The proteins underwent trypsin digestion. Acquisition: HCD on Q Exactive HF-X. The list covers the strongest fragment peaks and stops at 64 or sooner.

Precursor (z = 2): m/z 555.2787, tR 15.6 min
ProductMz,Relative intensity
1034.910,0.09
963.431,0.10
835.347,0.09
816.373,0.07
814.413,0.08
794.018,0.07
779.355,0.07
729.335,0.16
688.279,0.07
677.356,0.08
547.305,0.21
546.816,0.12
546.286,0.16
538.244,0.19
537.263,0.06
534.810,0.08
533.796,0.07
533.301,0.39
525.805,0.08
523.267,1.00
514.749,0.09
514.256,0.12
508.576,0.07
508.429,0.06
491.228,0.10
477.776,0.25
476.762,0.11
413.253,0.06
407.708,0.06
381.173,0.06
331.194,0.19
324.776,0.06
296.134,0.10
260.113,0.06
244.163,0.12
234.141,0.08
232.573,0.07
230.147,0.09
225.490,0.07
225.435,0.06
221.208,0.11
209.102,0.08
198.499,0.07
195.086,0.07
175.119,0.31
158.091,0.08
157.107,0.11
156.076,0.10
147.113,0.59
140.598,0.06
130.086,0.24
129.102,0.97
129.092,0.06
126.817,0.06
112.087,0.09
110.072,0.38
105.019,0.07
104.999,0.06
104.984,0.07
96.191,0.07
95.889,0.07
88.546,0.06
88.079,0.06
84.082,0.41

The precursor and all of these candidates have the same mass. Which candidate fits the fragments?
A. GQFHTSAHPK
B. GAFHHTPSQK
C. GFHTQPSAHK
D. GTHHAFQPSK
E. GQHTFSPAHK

D, which is GTHHAFQPSK.

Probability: 0.98
Peak identities: immonium H 110.07; y1-H2O 129.10; y1-NH3 130.09; y1 147.11; y2 234.14; b3 296.13; y3 331.19; b7-H2O²⁺ 381.17; y7²⁺ 407.71; y6 677.36; b7 779.36; y7 814.41; b9 963.43